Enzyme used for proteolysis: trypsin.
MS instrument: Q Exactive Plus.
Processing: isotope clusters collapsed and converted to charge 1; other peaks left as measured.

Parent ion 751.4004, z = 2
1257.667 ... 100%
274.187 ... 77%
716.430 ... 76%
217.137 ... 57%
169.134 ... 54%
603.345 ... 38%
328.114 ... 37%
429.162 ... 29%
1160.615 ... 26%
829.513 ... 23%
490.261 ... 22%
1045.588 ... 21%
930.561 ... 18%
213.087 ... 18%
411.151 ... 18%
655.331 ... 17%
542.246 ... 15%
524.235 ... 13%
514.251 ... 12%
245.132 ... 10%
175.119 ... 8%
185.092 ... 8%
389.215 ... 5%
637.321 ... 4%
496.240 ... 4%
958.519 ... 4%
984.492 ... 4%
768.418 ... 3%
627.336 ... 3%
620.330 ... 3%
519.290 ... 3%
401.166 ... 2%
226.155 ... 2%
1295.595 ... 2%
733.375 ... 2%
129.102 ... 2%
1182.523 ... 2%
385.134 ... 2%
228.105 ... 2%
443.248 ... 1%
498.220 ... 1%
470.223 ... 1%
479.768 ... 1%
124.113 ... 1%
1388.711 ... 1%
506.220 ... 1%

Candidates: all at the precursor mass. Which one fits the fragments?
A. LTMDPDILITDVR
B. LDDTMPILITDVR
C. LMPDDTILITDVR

Selected: C, LMPDDTILITDVR. b and y ions matched to peaks: 8 for A, 8 for B and 13 for C.

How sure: confident
Fragment matches: 175.119: y1; 185.092: PD-CO internal; 213.087: PD internal; 217.137: a2; 245.132: b2; 274.187: y2; 328.114: PDD internal; 389.215: y3; 429.162: PDDT internal; 443.248: DTIL internal; 490.261: y4; 542.246: PDDTI internal; 603.345: y5; 620.330: y11-H2O++; 655.331: PDDTIL internal; 716.430: y6; 829.513: y7; 930.561: y8; 1045.588: y9; 1160.615: y10; 1257.667: y11; 1388.711: y12